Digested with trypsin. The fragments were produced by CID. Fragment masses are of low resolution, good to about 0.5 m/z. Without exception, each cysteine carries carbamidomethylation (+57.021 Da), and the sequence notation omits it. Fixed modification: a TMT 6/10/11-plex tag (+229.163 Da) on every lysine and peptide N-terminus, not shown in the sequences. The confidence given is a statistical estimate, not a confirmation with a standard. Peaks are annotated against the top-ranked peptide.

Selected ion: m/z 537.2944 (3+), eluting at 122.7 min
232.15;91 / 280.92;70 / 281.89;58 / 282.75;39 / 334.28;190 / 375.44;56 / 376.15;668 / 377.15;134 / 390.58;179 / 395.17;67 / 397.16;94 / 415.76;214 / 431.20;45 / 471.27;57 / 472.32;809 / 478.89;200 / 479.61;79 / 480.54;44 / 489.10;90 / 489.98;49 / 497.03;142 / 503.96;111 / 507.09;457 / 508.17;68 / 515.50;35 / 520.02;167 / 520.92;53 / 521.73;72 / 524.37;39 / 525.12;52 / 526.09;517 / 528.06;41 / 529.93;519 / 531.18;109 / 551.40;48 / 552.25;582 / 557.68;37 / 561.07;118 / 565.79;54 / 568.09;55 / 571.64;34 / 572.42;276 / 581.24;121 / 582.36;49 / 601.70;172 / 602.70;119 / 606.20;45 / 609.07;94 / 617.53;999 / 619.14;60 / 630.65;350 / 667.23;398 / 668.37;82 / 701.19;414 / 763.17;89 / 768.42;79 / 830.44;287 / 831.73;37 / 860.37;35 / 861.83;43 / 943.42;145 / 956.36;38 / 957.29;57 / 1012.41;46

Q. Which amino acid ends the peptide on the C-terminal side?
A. K (lysine).

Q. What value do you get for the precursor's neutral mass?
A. Take the m/z, subtract 1.00728, multiply what remains by 3, and you get 1608.861 Da.

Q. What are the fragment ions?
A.
376.15: y1
507.09: y2
667.23: y3
334.28: y3(2+)
390.58: y4(2+)
526.09: y7(2+)
830.44: b6
415.76: b6(2+)
943.42: b7
472.32: b7(2+)
552.25: b8(2+)
617.53: b9(2+)
377.15: y1 M+1
508.17: y2 M+1
668.37: y3 M+1

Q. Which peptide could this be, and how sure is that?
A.
  DVDSLALCMK	98%